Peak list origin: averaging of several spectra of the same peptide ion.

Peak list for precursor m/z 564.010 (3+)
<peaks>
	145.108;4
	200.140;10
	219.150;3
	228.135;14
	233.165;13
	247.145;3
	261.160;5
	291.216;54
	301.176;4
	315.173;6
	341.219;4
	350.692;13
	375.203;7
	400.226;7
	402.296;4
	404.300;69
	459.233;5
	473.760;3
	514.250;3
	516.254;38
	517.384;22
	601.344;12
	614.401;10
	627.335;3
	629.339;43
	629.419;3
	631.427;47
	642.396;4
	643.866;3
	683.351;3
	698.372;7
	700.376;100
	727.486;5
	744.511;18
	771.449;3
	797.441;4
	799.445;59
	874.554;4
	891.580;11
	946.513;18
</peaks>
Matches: {"[iTRAQ4plex]-EANGIAVFINLLK[iTRAQ4plex]": 0.99}
Formula: C73[13C]6H132N18[15N]2O20
Bond coverage: 10 of 12
Stretches of unproven order: E1-N3
Labelled peaks: 291.22 [y1+], 404.30 [y2+], 517.38 [y3+], 631.43 [y4+], 744.51 [y5+], 891.58 [y6+], 459.23 [b3+], 516.25 [b4+], 629.34 [b5+], 700.38 [b6+], 799.45 [b7+], 946.51 [b8+], 614.40 [y4-NH3+], 727.49 [y5-NH3+], 874.55 [y6-NH3+], 683.35 [b6-NH3+], 601.34 [a5+], 771.45 [a7+], 200.14 [internal IN-CO], 219.15 [internal VF-CO], 228.14 [internal IN], 233.17 [internal FI-CO], 247.15 [internal VF], 261.16 [internal FI], 341.22 [internal INL], 375.20 [internal FIN], 145.11 [cleaved tag]

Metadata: The specimen is from Plasmodium falciparum. The data were collected using HCD fragmentation.